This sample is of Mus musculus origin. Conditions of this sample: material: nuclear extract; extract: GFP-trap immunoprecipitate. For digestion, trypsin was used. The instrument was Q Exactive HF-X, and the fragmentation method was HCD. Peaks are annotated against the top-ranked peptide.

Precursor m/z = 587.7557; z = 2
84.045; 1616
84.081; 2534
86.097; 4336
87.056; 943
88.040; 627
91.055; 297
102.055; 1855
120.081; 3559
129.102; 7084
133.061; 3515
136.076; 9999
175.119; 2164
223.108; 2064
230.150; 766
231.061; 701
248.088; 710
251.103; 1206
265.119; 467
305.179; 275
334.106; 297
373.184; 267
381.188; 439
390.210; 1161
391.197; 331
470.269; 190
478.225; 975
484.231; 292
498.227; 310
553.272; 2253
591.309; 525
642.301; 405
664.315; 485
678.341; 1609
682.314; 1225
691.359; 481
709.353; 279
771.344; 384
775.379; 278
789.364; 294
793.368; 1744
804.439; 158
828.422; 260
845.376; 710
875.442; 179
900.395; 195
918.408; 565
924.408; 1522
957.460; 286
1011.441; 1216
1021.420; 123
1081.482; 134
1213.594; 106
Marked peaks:
175.119 y1
391.197 y3
478.225 y4
591.309 y5
678.341 y6
793.368 y7
924.408 y8
1011.441 y9
251.103 b2
373.184 y3-18
223.108 a2
334.106 int(SMD)
84.045 immonium E-18
86.097 immonium L/I
88.040 immonium D
102.055 immonium E
136.076 immonium Y
Likeliest peptide: YSMDSLSSER
Est. probability: 0.99
Precursor mass error: -0.3 ppm
Share of listed intensity explained: 50%
Backbone bonds with an ion: 8 of 9
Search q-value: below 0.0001
Neutral mass: 1173.497 Da
Another precursor seems to contribute: RLAETQEEISAEVSAK, 3+, precursor 587.64. Ions: b4 470.269, y7 691.359, b7 828.422, b8 957.460